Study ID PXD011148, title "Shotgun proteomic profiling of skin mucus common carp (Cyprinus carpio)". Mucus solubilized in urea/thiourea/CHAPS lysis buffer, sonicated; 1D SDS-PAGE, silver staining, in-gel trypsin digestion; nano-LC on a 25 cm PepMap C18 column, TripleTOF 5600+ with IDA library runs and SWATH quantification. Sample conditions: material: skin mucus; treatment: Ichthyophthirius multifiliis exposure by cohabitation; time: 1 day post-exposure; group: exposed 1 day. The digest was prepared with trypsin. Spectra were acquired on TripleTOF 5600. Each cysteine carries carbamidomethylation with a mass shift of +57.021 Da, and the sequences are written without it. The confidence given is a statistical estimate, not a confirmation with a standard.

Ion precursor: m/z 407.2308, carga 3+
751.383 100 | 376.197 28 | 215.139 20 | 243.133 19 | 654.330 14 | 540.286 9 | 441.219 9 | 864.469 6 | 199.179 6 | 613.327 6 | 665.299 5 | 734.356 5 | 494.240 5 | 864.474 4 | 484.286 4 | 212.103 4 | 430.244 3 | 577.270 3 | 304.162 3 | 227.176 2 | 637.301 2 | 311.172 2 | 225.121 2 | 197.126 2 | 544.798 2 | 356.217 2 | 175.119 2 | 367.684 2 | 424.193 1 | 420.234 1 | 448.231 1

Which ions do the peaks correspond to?
mz,ion
175.119,y1
304.162,y2
441.219,y3
540.286,y4
654.330,y5
751.383,y6
376.197,y6^2
864.469,y7
243.133,b2
356.217,b3
424.193,y3-NH3
637.301,y5-NH3
734.356,y6-NH3
367.684,y6-NH3^2
544.798,y9-H2O^2
225.121,b2-H2O
215.139,a2
199.179,internal-II-CO
212.103,internal-PN
227.176,internal-II
311.172,internal-PNV
448.231,internal-PNVH
577.270,internal-PNVHE

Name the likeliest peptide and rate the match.
1. IEIIPNVHER (almost certain)

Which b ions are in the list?
b2 and b3.

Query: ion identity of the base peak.
The peak at m/z 751.383 is y6: the last 6 residues (PNVHER), charge 1+.

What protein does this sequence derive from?
Heat shock protein 90, alpha (cytosolic), class A member 1, tandem duplicate 2 (LOC109110404, A0A8C2HTR1), residues 72 to 81 (not unique: other genes encoding it, 33).